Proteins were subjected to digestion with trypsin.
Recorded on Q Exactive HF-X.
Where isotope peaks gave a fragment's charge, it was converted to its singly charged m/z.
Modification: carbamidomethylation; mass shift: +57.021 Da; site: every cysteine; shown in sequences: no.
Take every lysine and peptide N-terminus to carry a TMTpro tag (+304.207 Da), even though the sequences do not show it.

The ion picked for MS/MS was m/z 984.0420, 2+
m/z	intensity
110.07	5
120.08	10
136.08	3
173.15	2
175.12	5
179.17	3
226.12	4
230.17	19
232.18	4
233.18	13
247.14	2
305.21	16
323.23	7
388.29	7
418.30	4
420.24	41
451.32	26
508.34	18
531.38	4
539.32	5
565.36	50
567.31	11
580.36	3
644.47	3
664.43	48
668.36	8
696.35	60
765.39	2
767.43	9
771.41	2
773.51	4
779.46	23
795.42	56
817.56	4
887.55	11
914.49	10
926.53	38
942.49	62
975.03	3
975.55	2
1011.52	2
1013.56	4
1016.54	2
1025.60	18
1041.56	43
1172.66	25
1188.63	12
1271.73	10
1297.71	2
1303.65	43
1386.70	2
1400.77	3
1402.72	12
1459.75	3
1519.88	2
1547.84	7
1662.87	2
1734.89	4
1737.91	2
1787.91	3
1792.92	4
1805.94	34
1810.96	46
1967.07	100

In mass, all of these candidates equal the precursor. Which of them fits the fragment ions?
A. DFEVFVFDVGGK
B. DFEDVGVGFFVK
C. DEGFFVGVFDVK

Answer: A

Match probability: 99%
Assigned peaks:
120.08,imm F
247.14,internal-VF
305.21,intact tag
420.24,b1+
451.32,y1+
508.34,y2+
539.32,a2+
565.36,y3+
567.31,b2+
664.43,y4+
668.36,a3+
696.35,b3+
767.43,a4+
779.46,y5+
795.42,b4+
914.49,a5+
926.53,y6+
942.49,b5+
975.03,precursor-H2O++
1013.56,a6+
1025.60,y7+
1041.56,b6+
1172.66,y8+
1188.63,b7+
1271.73,y9+
1303.65,b8+
1400.77,y10+
1402.72,b9+
1459.75,b10+
1547.84,y11+
1967.07,precursor+